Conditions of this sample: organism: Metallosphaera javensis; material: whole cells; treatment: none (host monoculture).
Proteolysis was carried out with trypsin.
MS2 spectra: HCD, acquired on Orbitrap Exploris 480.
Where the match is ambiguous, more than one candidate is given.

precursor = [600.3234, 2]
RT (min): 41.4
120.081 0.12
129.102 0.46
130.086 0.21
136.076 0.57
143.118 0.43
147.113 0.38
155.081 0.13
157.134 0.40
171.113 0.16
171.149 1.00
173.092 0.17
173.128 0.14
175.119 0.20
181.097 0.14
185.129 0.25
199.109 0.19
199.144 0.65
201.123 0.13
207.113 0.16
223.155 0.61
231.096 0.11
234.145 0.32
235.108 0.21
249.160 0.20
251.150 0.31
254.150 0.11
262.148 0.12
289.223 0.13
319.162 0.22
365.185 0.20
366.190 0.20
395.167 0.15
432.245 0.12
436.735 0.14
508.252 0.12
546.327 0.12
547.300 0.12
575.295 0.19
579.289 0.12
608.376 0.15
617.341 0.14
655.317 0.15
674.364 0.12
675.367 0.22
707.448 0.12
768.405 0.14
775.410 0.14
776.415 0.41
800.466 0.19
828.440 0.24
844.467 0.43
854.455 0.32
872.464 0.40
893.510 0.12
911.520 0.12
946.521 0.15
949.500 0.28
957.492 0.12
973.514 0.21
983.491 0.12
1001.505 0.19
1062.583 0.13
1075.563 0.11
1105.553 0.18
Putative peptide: HIEFQLIGDK 98%
Formula: C55H86N14O16
Monoisotopic mass: 1198.6346 Da
Share of listed intensity explained: 22%
Cleavages seen: 6 of 9
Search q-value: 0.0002
Observed mass: 1198.632 Da
Order taken from the database: E3-Q5, G8-D9
Annotation:
- F immonium, 120.081
- y1-H2O, 129.102
- y1-NH3, 130.086
- y1, 147.113
- a2, 223.155
- b2, 251.150
- y3, 319.162
- y4, 432.245
- b5, 655.317
- b6, 768.405
- y8, 949.500
- y9, 1062.583